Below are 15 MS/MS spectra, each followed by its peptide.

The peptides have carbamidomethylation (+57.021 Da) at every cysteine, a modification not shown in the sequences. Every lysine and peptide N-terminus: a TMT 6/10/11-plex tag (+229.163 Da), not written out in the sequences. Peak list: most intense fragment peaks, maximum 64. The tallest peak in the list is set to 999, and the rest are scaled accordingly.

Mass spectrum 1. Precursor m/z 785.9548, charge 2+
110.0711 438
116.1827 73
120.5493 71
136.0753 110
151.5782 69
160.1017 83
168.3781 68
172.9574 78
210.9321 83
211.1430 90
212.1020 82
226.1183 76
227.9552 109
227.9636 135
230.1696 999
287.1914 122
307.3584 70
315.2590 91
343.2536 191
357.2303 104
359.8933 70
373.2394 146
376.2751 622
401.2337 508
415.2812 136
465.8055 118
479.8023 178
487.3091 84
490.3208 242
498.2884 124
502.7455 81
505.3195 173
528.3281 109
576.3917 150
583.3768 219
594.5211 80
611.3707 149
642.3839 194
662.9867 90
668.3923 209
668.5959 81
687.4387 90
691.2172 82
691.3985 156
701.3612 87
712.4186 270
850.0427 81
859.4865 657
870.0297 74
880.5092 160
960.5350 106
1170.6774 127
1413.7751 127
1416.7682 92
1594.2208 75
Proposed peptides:
* GNPLTPAWEK: confident
Matched intensity: 51%; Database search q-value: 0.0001
Labelled peaks: y1 376.2751 | y2 505.3195 | y3 691.3985 | y5 859.4865 | y6 960.5350 | y8 1170.6774 | b1 287.1914 | b2 401.2337 | b3 498.2884 | b4 611.3707 | b5 712.4186 | b7 880.5092 | y2-18 487.3091 | a2 373.2394 | a4 583.3768 | tag ion 230.1696

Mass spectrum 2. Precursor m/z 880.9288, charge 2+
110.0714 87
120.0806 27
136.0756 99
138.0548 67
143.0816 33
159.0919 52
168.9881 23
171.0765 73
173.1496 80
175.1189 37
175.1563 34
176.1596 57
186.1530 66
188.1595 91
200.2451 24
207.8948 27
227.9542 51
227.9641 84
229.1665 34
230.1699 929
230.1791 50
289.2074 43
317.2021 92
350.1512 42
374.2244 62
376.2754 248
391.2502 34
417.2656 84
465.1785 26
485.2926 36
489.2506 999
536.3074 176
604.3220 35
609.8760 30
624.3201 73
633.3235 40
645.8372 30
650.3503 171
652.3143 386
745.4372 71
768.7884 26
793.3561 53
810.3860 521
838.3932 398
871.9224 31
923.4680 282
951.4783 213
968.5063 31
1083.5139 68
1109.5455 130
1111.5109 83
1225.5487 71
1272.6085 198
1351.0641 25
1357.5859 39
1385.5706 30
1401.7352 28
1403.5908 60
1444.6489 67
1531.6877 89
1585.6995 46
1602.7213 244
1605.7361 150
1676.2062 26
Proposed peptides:
* SGDYWLCNCK: confident
Matched intensity: 74%; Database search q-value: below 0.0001
Labelled peaks: y1 376.2754 | y2 536.3074 | y3 650.3503 | y4 810.3860 | y5 923.4680 | y6 1109.5455 | y7 1272.6085 | y9 1444.6489 | b1 317.2021 | b2 374.2244 | b3 489.2506 | b4 652.3143 | b5 838.3932 | b6 951.4783 | b7 1111.5109 | b8 1225.5487 | b9 1385.5706 | y3-17 633.3235 | y4-17 793.3561 | a1 289.2074 | a4 624.3201 | a7 1083.5139 | a9 1357.5859 | precursor-18^2 871.9224 | internal YW 350.1512 | internal DYW 465.1785 | imm Y 136.0756 | imm W 159.0919 | tag ion 230.1699

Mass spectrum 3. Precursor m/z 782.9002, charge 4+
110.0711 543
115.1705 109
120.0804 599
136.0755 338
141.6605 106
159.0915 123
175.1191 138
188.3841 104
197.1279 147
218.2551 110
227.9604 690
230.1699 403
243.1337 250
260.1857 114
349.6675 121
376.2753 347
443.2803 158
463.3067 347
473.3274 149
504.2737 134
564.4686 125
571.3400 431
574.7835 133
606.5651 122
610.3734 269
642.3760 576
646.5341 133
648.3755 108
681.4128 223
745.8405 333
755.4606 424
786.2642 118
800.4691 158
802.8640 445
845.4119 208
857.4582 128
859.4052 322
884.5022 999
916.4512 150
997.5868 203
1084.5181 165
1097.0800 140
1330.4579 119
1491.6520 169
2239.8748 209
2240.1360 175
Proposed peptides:
* ADQELAMYSHDNIICGITSVAFSK: fairly confident
Matched intensity: 37%; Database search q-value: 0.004
Labelled peaks: y1 376.2753 | y2 463.3067 | y3 610.3734 | y4 681.4128 | b6 857.4582 | b11^2 745.8405 | b12^2 802.8640 | b13^2 859.4052 | imm H 110.0711 | imm F 120.0804 | imm Y 136.0755 | tag ion 230.1699

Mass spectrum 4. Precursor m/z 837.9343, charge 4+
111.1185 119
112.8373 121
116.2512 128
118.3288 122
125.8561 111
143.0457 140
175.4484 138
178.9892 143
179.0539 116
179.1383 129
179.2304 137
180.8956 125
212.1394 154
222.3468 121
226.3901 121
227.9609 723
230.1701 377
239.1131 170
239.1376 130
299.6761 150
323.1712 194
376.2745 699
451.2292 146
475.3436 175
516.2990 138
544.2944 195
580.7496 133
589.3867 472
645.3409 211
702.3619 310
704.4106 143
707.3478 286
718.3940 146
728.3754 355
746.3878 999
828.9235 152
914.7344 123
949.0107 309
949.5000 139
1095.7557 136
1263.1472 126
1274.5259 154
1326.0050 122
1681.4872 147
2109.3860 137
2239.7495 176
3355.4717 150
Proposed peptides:
* ENATTPPQQQQPPLSQTLNNNNDNVK: fairly confident
Matched intensity: 49%; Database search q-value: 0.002
Labelled peaks: y1 376.2745 | y2 475.3436 | y3 589.3867 | y4 704.4106 | y15^2 949.0107 | b3 544.2944 | b4 645.3409 | b5 746.3878 | b5-18 728.3754 | a3 516.2990 | a5 718.3940 | internal PPQ 323.1712 | internal PPQQ 451.2292 | internal PPQQQQ 707.3478 | tag ion 230.1701

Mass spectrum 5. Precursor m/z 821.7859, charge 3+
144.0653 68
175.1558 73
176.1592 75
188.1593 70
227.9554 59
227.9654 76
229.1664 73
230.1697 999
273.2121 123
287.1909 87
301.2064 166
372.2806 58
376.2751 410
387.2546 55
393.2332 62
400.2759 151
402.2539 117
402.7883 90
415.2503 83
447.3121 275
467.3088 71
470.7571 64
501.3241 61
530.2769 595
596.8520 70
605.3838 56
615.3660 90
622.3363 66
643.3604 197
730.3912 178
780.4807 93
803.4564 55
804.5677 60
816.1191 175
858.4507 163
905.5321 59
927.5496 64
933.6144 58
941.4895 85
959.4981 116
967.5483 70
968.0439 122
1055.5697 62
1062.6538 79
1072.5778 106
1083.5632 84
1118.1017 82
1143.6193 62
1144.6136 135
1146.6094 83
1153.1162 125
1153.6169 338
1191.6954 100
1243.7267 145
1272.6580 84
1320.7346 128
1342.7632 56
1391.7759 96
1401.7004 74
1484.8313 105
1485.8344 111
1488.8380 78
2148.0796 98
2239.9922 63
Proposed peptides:
* ANDLSQTLAEEEEKAK: confident
Matched intensity: 62%; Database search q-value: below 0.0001
Labelled peaks: y1 376.2751 | y2 447.3121 | y3 804.5677 | y3^2 402.7883 | y4 933.6144 | y4^2 467.3088 | y5 1062.6538 | y6 1191.6954 | y7 1320.7346 | y8 1391.7759 | y10^2 803.4564 | y13^2 967.5483 | b1 301.2064 | b2 415.2503 | b3 530.2769 | b4 643.3604 | b5 730.3912 | b6 858.4507 | b7 959.4981 | b8 1072.5778 | b9 1143.6193 | b10 1272.6580 | b11 1401.7004 | b7-18 941.4895 | a1 273.2121 | a2 387.2546 | a4 615.3660 | precursor-17^3 816.1191 | tag ion 230.1697 | y13^2 iso1 968.0439

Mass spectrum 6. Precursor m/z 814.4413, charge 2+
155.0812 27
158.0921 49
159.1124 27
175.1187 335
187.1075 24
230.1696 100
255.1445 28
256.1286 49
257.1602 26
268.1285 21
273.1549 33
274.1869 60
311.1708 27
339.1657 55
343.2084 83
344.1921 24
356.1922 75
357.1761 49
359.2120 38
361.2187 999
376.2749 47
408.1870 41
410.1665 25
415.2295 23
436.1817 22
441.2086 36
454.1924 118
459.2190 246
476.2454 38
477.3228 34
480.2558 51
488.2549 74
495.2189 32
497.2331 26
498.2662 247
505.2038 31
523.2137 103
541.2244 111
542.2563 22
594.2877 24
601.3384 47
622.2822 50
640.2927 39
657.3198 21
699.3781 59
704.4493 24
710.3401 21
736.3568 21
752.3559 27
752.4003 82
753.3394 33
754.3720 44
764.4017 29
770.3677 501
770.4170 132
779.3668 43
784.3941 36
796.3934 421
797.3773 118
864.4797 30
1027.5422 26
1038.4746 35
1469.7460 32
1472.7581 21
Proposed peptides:
* EELYCNLTK: fairly confident
Matched intensity: 9%; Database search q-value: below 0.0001
Labelled peaks: y1 376.2749 | y2 477.3228 | y4 704.4493 | y5 864.4797 | y6 1027.5422 | b1 359.2120 | b2 488.2549 | b3 601.3384 | b4 764.4017 | b6 1038.4746 | tag ion 230.1696

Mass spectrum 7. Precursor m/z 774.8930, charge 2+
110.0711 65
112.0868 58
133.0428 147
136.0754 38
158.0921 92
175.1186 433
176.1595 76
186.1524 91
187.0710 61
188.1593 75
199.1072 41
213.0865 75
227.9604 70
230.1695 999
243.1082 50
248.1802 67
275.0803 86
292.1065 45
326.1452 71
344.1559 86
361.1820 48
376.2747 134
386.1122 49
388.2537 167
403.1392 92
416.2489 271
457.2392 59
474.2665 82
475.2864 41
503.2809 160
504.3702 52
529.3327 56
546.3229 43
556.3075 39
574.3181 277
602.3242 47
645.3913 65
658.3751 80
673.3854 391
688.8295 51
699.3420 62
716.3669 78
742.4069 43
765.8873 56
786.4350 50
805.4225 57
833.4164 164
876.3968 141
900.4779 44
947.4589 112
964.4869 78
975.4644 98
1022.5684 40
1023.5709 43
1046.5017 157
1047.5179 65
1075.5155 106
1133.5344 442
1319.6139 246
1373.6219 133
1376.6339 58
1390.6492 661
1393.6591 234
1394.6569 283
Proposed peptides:
* WSAVCNQLGER: confident
Matched intensity: 64%; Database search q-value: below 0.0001
Labelled peaks: y1 175.1186 | y3 361.1820 | y4 474.2665 | y5 602.3242 | y6 716.3669 | y7 876.3968 | y8 975.4644 | y9 1046.5017 | y10 1133.5344 | b1 416.2489 | b2 503.2809 | b3 574.3181 | b4 673.3854 | b5 833.4164 | b6 947.4589 | b7 1075.5155 | y1-17 158.0921 | y3-17 344.1559 | y4-17 457.2392 | y6-17 699.3420 | b3-18 556.3075 | a1 388.2537 | a2 475.2864 | a3 546.3229 | a4 645.3913 | a5 805.4225 | a7 1047.5179 | precursor-18^2 765.8873 | internal GE 187.0710 | internal NQ 243.1082 | internal CN 275.0803 | internal CNQ 403.1392 | imm R-17 112.0868 | imm C(cam) 133.0428 | tag ion 230.1695

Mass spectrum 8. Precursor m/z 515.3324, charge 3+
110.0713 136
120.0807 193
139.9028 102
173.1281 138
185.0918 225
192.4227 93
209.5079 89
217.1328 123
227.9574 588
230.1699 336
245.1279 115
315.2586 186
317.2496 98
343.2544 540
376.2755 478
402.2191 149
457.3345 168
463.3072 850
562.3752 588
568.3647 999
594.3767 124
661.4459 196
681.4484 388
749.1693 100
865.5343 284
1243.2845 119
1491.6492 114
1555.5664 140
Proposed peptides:
* LPQITTVVSK: confident
Matched intensity: 63%; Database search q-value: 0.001
Labelled peaks: y1 376.2755 | y2 463.3072 | y3 562.3752 | y4 661.4459 | b1 343.2544 | b3 568.3647 | b4 681.4484 | b6-18 865.5343 | a1 315.2586 | tag ion 230.1699

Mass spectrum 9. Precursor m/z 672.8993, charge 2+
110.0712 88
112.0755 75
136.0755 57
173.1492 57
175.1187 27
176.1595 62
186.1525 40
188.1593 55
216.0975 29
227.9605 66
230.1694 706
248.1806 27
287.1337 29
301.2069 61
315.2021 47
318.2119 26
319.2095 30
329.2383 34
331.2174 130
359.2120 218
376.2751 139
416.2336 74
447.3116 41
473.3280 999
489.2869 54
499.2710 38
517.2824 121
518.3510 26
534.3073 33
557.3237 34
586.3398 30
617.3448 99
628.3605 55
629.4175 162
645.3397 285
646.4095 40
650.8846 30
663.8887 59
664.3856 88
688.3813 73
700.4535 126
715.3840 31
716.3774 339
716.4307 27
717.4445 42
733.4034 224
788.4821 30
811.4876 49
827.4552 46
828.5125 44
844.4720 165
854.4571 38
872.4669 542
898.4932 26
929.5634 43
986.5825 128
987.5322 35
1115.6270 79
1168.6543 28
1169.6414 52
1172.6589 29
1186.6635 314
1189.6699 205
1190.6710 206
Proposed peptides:
* AQQAAQAAK: fairly confident
Matched intensity: 19%; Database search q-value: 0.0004
Labelled peaks: y1 376.2751 | y2 447.3116 | y3 518.3510 | y4 646.4095 | y5 717.4445 | y6 788.4821 | b1 301.2069 | b3 557.3237 | b4 628.3605 | b6 827.4552 | b7 898.4932 | precursor-17^2 664.3856 | tag ion 230.1694

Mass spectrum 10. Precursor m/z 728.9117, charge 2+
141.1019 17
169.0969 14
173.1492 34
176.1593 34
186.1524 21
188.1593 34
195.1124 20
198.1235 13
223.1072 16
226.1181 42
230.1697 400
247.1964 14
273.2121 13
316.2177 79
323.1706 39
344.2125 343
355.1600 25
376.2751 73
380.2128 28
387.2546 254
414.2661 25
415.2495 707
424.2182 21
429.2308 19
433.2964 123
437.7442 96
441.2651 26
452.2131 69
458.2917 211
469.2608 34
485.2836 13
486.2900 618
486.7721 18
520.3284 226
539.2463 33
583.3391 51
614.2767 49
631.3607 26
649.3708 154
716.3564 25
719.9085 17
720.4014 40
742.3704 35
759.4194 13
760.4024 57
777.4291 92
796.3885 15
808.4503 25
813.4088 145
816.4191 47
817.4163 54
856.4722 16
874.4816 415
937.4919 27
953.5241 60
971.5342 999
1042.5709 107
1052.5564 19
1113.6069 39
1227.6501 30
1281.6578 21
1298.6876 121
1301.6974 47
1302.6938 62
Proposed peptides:
* NAAPPQESGK: confident
Matched intensity: 86%; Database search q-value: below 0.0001
Labelled peaks: y1 376.2751 | y2 433.2964 | y3 520.3284 | y4 649.3708 | y5 777.4291 | y6 874.4816 | y6^2 437.7442 | y7 971.5342 | y8 1042.5709 | y9 1113.6069 | b1 344.2125 | b2 415.2495 | b3 486.2900 | b4 583.3391 | b6 808.4503 | b7 937.4919 | y4-18 631.3607 | y5-18 759.4194 | y5-17 760.4024 | y5-18^2 380.2128 | y6-18 856.4722 | y6-17^2 429.2308 | y7-18 953.5241 | b3-17 469.2608 | a1 316.2177 | a2 387.2546 | a3 458.2917 | precursor-18^2 719.9085 | precursor-17^2 720.4014 | internal AP-28 141.1019 | internal AP 169.0969 | internal PP 195.1124 | internal PQ-28 198.1235 | internal PQ 226.1181 | internal PPQ 323.1706 | internal PQE 355.1600 | internal PPQE 452.2131 | internal PPQES 539.2463 | tag ion 230.1697

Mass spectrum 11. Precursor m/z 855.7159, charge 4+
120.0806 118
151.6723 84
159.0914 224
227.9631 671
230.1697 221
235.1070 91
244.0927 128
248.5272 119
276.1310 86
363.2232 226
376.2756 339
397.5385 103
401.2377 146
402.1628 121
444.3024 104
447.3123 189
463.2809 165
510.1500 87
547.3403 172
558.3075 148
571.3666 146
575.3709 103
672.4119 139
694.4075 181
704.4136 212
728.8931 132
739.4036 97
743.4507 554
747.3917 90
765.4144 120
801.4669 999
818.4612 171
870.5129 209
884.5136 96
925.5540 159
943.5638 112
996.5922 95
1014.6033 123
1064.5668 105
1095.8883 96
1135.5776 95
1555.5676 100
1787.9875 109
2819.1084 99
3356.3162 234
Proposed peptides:
* EVITALSAQDQAWYALLTSNLTPEQAK: fairly confident
Matched intensity: 51%; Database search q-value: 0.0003
Labelled peaks: y1 376.2756 | y2 447.3123 | y3 575.3709 | y4 704.4136 | y5 801.4669 | y5^2 401.2377 | b3 571.3666 | b4 672.4119 | b5 743.4507 | b7 943.5638 | b8 1014.6033 | b7-18 925.5540 | b8-18 996.5922 | internal YA 235.1070 | internal QD 244.0927 | internal SAQD 402.1628 | imm W 159.0914 | tag ion 230.1697

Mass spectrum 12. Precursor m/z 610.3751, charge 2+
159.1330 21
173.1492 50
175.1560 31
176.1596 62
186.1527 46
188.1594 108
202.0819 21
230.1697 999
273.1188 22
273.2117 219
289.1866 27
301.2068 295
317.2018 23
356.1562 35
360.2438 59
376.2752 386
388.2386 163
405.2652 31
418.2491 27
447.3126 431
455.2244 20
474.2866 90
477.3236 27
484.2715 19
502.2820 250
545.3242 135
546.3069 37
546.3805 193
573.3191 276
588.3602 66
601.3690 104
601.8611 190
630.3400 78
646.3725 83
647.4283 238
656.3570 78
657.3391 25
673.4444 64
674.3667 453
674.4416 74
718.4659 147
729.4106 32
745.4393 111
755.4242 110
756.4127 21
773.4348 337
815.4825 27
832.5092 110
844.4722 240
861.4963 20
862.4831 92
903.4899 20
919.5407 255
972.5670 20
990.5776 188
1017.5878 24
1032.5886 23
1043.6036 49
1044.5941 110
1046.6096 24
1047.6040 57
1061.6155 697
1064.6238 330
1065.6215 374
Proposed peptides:
* ASNATVAK: confident
Matched intensity: 68%; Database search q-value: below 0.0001
Labelled peaks: y1 376.2752 | y2 447.3126 | y3 546.3805 | y4 647.4283 | y5 718.4659 | y6 832.5092 | y7 919.5407 | b1 301.2068 | b2 388.2386 | b3 502.2820 | b4 573.3191 | b5 674.3667 | b6 773.4348 | b7 844.4722 | y6-17 815.4825 | b3-18 484.2715 | b5-18 656.3570 | b5-17 657.3391 | b6-18 755.4242 | b6-17 756.4127 | a1 273.2117 | a2 360.2438 | a3 474.2866 | a4 545.3242 | a5 646.3725 | a6 745.4393 | precursor-18^2 601.3690 | precursor-17^2 601.8611 | internal SN 202.0819 | internal SNA 273.1188 | tag ion 230.1697

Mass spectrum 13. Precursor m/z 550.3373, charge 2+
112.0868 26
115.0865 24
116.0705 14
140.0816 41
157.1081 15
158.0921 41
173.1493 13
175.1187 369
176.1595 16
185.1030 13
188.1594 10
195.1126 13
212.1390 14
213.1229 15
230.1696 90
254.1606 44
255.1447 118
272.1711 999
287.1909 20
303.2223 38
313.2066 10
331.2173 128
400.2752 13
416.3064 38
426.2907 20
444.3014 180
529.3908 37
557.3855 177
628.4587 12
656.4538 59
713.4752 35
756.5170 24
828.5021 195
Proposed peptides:
* TLLVGDPR: confident
Matched intensity: 92%; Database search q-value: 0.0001
Labelled peaks: y1 175.1187 | y2 272.1711 | b1 331.2173 | b2 444.3014 | b3 557.3855 | b4 656.4538 | b5 713.4752 | b6 828.5021 | y1-18 157.1081 | y1-17 158.0921 | y2-18 254.1606 | y2-17 255.1447 | b2-18 426.2907 | a1 303.2223 | a2 416.3064 | a3 529.3908 | a4 628.4587 | imm R-17 112.0868 | tag ion 230.1696

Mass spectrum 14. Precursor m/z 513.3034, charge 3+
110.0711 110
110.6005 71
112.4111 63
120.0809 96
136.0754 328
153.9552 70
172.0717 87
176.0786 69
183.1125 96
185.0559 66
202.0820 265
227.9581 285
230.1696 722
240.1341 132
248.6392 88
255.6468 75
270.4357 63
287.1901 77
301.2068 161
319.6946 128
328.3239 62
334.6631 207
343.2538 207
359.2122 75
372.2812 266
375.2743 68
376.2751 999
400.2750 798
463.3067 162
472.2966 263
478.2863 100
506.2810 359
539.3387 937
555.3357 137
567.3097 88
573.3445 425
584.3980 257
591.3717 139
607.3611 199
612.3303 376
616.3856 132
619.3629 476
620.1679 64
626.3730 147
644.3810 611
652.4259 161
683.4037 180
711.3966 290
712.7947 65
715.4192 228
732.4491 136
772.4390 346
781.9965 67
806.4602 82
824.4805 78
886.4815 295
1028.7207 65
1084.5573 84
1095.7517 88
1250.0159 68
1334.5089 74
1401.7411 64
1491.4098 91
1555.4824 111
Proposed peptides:
* LETAAGNLYK: confident
Matched intensity: 46%; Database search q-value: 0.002
Labelled peaks: y1 376.2751 | y2 539.3387 | y3 652.4259 | b1 343.2538 | b2 472.2966 | b3 573.3445 | b4 644.3810 | b5 715.4192 | b6 772.4390 | b7 886.4815 | y5-17 806.4602 | b3-18 555.3357 | b4-18 626.3730 | a4 616.3856 | imm Y 136.0754 | tag ion 230.1696

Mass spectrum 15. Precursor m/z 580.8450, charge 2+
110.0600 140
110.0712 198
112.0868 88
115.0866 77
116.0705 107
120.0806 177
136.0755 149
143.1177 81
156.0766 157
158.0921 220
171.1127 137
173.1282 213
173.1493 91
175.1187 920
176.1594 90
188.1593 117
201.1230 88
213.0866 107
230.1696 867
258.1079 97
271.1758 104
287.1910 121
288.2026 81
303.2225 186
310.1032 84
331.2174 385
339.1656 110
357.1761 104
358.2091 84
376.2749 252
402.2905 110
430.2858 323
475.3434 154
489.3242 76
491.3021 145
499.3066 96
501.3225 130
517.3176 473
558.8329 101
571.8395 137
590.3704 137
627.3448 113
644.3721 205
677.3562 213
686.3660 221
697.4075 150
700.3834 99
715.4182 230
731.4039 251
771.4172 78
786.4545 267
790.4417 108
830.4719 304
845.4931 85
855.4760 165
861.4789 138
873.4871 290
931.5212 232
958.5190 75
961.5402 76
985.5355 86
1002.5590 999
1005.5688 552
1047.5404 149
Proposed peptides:
* TVSPTASIR: confident
Matched intensity: 52%; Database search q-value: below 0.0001
Labelled peaks: y1 175.1187 | y2 288.2026 | y6 644.3721 | y7 731.4039 | y8 830.4719 | b1 331.2174 | b2 430.2858 | b3 517.3176 | b5 715.4182 | b6 786.4545 | b7 873.4871 | y1-17 158.0921 | y2-17 271.1758 | y3-17 358.2091 | y6-17 627.3448 | b3-18 499.3066 | b5-18 697.4075 | b7-18 855.4760 | a1 303.2225 | a2 402.2905 | a3 489.3242 | a7 845.4931 | precursor-18^2 571.8395 | internal SI-28 173.1282 | internal SI 201.1230 | internal SPTA 357.1761 | imm R-17 112.0868 | tag ion 230.1696

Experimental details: Sample origin: Drosophila melanogaster. Sample details: material: embryos; time: 18-24 h after egg laying; extract: anti-HA immunoprecipitation; mixed conditions: BRWD3-HA IP and Oregon-R control IP, 3 replicates each. Protease: trypsin. Peptides were fragmented with HCD and the spectra were recorded on Orbitrap Fusion.